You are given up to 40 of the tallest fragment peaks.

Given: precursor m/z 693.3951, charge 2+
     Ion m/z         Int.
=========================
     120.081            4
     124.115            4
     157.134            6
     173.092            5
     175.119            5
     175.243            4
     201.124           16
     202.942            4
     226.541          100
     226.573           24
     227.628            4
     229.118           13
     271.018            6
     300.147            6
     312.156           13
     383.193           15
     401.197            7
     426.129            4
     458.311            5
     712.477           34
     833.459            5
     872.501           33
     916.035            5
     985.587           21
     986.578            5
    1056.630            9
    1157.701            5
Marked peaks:
175.119 y1 +R
712.477 y6
872.501 y7 +C(+57.02)
985.587 y8 +L
1056.630 y9 +A
229.118 b2 +DL
401.197 b4 +TA
312.156 b3-H2O
383.193 b4-H2O
201.124 a2
173.092 TA internal
Likeliest peptide: DLTALC(+57.02)PITILR
How sure: 0.99
Modified residues: carbamidomethylation on C6 | Calculated mass: 1384.7748 Da | Precursor error: +0.6 ppm | Share of listed intensity explained: 47% | Cleavages seen: 6 of 11 | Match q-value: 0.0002 | Measured neutral mass: 1384.776 Da

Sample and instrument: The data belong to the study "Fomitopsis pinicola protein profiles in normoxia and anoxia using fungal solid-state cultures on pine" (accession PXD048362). The sample comes from Fomitopsis pinicola. Proteins were cut into peptides with trypsin. Data acquired on Orbitrap Exploris 480.